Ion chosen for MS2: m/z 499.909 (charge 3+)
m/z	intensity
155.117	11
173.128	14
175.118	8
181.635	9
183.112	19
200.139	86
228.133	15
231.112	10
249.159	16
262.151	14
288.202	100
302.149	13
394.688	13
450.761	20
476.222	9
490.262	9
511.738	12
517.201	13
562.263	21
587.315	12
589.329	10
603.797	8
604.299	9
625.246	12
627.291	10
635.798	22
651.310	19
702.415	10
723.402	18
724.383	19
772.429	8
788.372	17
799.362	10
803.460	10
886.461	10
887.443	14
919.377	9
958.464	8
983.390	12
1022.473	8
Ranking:
  NLFTAYHTM[Oxidation]DIR	high
Chemical formula: C66H100N18O20S
Calculated mass: 1496.7082 Da
Bond coverage: 8 of 11
Measured neutral mass: 1496.705 Da
Explained peaks: y(1) 175.118 | a(2) 200.139 | b(2) 228.133 | y(2) 288.202 | y(6)^2 394.688 | y(7)^2 476.222 | y(8)^2 511.738 | y(9)^2 562.263 | y(5)-CH4SO 587.315 | y(10)-CH4SO^2 603.797 | y(10)-CH4SO^2 iso1 604.299 | y(10)^2 635.798 | y(5) 651.310 | y(6) 788.372 | y(8) 1022.473

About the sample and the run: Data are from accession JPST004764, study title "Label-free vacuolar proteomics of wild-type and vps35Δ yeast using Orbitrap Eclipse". The origin of the sample is Saccharomyces cerevisiae. Sample conditions: strain: BY4741; material: isolated vacuoles; genotype: vps35 deletion; time: stationary phase. Digestion: trypsin. The instrument in this experiment was Orbitrap Eclipse; ions were fragmented by HCD.